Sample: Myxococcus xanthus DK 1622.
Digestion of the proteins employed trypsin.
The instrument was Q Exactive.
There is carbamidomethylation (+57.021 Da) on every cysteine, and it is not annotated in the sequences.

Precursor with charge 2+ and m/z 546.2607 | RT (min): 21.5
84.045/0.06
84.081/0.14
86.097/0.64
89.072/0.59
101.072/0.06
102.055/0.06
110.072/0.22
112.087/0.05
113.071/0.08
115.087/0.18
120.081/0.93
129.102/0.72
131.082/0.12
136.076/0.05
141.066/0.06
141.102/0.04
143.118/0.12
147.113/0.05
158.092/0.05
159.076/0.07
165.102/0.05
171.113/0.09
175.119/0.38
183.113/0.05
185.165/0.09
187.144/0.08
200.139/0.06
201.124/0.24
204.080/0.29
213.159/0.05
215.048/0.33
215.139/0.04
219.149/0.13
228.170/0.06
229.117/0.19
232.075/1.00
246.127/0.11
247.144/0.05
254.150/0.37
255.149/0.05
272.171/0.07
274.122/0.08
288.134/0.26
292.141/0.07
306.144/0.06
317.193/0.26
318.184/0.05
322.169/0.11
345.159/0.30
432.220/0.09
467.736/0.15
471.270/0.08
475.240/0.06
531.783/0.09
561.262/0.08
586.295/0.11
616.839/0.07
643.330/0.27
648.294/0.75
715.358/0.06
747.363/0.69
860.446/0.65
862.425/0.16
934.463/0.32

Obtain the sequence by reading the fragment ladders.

Precursor m/z 546.2607 at 2+ works out to 1090.507 Da neutral mass.

y series, C-terminal residue first, counted from water plus a proton (19.018):
y1 175.119: +156.101 = R
y3 317.193: +142.074 = tentatively A + A
y4 432.220: +115.027 = D
y5 561.262: +129.042 = E
y6 648.294: +87.032 = S
y7 747.363: +99.069 = V
y8 860.446: +113.083 = L/I
From the final y ion to the whole peptide (MH+): 231.07 = a gap that may be A + C(+57.02) (this step gives no order)

b series, read from the N-terminus, beginning at a proton (1.007):
b2 232.075: +231.068 = a gap that may be A + C(+57.02) (this step gives no order)
b3 345.159: +113.084 = L/I

So far the sequence reads [231.068]LVSED[142.074]R, with masses in place of the unread parts. Any L could be I.

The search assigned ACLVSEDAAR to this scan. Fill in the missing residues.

The gap of 231.068 is AC(+57.02), calculated 231.068.
The gap of 142.074 is AA, calculated 142.074.
Its calculated mass is 1090.508 Da, and the precursor gives 1090.507.

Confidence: firm
Peak assignments:
* 84.045 = imm E-H2O
* 86.097 = imm L/I
* 102.055 = imm E
* 112.087 = imm R-NH3
* 158.092 = y1-NH3
* 175.119 = y1
* 185.165 = internal LV-CO
* 204.080 = a2
* 213.159 = internal LV
* 232.075 = b2
* 246.127 = internal CL-CO
* 274.122 = internal CL
* 317.193 = y3
* 345.159 = b3
* 432.220 = y4
* 561.262 = y5
* 648.294 = y6
* 747.363 = y7
* 860.446 = y8
Likely co-fragmented peptide: GTFVAVKPGHPAYHR, charge 3, m/z 546.29; its peaks: b2 159.076, b3 306.144, y3 475.240, y5 643.330, y8 934.463